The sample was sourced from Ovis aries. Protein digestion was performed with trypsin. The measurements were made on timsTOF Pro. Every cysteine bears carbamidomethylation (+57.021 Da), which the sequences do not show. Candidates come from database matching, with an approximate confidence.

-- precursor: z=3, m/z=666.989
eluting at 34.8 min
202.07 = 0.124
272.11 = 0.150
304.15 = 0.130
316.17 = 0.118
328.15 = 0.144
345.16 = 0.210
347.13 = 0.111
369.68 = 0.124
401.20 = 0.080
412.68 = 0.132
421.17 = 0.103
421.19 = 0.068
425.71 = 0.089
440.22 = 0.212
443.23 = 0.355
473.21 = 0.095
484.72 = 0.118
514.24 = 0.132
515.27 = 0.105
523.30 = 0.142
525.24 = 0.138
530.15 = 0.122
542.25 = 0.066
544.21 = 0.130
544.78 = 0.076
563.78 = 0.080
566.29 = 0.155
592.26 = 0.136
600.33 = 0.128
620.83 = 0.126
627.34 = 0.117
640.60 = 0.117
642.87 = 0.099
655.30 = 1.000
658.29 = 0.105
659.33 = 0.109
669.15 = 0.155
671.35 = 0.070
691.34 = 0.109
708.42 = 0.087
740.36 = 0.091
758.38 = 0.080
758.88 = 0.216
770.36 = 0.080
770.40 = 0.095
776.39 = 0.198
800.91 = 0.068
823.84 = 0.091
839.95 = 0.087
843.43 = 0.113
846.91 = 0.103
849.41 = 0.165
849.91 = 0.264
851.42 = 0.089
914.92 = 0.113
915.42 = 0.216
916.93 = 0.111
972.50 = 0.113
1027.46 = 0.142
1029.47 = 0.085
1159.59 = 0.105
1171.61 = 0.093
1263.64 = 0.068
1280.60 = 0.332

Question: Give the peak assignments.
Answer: 443.23 y3 +MHR | 655.30 y5 +PD | 328.15 y5++ | 421.19 y6++ +W | 1027.46 y7 +W | 514.24 y7++ | 1280.60 y10 +PGV | 770.36 y12++ +MK | 849.41 y14++ +SA | 914.92 y15++ +M | 972.50 b10 | 412.68 y6-NH3++ | 849.91 y14++ M+1 | 915.42 y15++ M+1

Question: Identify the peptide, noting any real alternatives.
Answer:
1) AVMSAMKPGVWWPDMHR, confident, 99%

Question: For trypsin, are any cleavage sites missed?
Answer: None.

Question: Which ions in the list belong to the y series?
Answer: y3, y5, y6, y7, y10, y12, y14 and y15.

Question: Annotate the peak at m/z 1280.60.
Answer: It is y10 at m/z 1280.60: the last 10 residues (PGVWWPDMHR), charge 1+.